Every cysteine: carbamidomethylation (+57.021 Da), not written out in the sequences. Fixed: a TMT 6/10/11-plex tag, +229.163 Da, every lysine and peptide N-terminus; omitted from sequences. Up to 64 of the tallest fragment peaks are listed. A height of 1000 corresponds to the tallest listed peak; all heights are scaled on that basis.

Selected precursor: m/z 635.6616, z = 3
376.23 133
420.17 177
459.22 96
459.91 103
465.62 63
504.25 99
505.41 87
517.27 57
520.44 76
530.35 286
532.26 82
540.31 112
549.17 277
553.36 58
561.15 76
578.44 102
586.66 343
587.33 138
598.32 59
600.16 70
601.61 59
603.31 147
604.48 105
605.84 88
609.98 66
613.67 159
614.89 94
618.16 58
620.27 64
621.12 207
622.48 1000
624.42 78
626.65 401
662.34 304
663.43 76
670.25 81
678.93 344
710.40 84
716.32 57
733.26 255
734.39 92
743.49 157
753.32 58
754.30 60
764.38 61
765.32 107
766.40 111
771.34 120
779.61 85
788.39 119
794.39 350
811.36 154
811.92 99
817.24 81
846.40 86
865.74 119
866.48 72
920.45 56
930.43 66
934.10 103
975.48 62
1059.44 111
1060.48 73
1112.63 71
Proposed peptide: TEANGDIELAIENMR
Estimated confidence: 0.99
Could also be: none
Modified residues: only the fixed ones
Molecular formula: C76[13C]4H134N21[15N]O29S
Error: +6.2 ppm
Explained intensity: 45%
Source protein: Elongation factor Ts (tsf, P0A6P3)
Location: 28-42
Species: Escherichia coli
Measured neutral mass: 1903.963 Da
Peaks accounted for: 622.48: b10^2+; 678.93: b11^2+; 586.66: b9^2+; 662.34: y5; 530.35: b8^2+; 549.17: y4; 733.26: y6; 420.17: y3; 743.49: b12^2+; 1059.44: b8; 734.39: y6 iso1; 846.40: y7; 817.24: b6; 663.43: y5 iso1; 1060.48: b8 iso1; 930.43: b7; 465.62: b7^2+; 975.48: y8; 716.32: y6-NH3

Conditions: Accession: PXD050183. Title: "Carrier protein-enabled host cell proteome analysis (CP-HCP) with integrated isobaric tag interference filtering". Source organism: Escherichia coli. Experimental condition: strain: DH5-alpha; material: cell lysate digest; medium: LB broth. The enzyme used for digestion was trypsin. Setup: Orbitrap Fusion, CID. Low-resolution MS/MS; allow 0.5 m/z on fragment masses.